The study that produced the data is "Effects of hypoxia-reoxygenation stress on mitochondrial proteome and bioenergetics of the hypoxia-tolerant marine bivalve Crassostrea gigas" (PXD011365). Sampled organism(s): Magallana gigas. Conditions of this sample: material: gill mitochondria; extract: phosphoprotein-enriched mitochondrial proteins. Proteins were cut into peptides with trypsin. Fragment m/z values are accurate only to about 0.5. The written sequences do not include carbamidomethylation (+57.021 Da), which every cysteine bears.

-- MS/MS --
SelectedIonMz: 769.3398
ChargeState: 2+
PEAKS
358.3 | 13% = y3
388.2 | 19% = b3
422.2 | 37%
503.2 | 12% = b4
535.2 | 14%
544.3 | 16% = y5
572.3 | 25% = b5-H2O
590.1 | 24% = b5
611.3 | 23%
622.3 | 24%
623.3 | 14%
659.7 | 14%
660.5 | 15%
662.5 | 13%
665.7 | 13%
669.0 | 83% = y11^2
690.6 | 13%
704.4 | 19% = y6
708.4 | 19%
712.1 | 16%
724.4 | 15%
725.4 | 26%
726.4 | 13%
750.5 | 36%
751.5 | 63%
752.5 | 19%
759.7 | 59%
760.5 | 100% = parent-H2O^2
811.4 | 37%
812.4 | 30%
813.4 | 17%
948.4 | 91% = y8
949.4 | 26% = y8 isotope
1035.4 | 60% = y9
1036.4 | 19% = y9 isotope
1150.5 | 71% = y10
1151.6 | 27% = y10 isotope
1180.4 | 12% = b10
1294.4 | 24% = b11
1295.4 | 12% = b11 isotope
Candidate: NSWDSPFCSVNPK
Estimated confidence: 99%
Mods: only the fixed ones
Chemical formula: C67H96N18O22S
Precursor mass error: -1.1 ppm
Bond coverage: 8 of 12
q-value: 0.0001